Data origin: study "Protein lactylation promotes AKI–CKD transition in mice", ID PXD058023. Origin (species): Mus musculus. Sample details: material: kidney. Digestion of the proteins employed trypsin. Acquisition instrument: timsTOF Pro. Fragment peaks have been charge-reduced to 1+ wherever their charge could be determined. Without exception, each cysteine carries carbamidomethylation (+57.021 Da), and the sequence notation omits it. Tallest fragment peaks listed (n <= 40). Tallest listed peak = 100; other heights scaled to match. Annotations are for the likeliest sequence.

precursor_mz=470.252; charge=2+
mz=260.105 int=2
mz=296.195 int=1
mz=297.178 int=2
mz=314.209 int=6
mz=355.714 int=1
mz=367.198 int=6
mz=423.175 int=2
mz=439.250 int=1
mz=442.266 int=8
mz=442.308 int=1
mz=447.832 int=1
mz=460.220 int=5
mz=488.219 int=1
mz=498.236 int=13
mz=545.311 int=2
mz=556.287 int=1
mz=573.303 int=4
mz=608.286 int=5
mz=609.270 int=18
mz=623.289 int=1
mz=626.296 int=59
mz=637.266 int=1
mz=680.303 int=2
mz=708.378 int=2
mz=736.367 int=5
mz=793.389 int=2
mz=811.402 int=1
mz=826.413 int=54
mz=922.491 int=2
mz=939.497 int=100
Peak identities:
y3+: 367.198
y4+: 498.236
y5+: 626.296
y6+: 826.413
b2+: 314.209
b3+: 442.266
b4+: 573.303
b5+: 736.367
b6+: 793.389
y5-NH3+: 609.270
b2-H2O+: 296.195
b2-NH3+: 297.178
b4-NH3+: 556.287
a4+: 545.311
a5+: 708.378
precursor+: 939.497
internal QM: 260.105
internal K(lac)QM: 460.220
internal K(lac)QMY: 623.289
Peptide candidates:
1. LK(lac)QMYGK 0.90
Mods: lactylation on K2
Elemental formula: C42H70N10O12S
Bond coverage: 6 of 6
Protein match: ATP synthase peripheral stalk subunit F6, mitochondrial (Atp5pf, P97450)
Neutral mass: 938.489 Da
Residues the ladder does not order: none